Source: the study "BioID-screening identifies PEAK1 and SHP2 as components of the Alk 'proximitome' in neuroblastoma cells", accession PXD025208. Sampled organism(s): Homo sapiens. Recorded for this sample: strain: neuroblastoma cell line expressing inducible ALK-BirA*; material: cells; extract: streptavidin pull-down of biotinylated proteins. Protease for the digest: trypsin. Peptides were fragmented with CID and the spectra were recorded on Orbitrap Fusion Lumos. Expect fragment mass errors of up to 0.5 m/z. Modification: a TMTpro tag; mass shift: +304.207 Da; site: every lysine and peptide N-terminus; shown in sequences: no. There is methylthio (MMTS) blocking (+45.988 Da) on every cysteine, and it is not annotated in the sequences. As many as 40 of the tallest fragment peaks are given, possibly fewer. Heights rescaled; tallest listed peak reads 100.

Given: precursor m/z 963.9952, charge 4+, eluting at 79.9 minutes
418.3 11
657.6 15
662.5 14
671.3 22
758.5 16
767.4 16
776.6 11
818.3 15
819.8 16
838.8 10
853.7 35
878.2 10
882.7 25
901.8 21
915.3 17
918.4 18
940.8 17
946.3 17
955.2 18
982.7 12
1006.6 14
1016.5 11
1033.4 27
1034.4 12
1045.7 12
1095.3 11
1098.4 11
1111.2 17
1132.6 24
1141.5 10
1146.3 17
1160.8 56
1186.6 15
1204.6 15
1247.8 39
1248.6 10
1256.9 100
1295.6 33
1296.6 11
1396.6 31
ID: LPSVGEESTHPLLVAEEQVHTYVNTTGVQEER
ID confidence: 99%
Other contenders: none
Modified residues: only the fixed ones; Matched intensity: 73%; Bond coverage: 16 of 31; Source protein: Fibroblast growth factor receptor substrate 2 (FRS2, Q8WU20); Species: Homo sapiens; Precursor neutral mass: 3851.952 Da; Order not fixed by the main ion series: P2-G5, E6-T9, P11-L12, A15-E16, E17-Q18, N24-T25, T26-V28, Q29-R32
Labelled peaks:
418.3,b1
671.3,b10++
758.5,b5
767.4,y13++ or b12-H2O++
776.6,b12++
818.3,y7
819.8,b20+++
853.7,b21+++
882.7,b14++
982.7,b16++
1016.5,b7 or y9-NH3
1033.4,y9
1034.4,y9 iso1
1095.3,y19++
1098.4,b28+++
1111.2,b18++
1132.6,y10
1160.8,b19++
1186.6,b9-H2O
1204.6,b9
1247.8,y22-H2O++
1256.9,y22++
1295.6,y11
1296.6,y11 iso1
1396.6,y12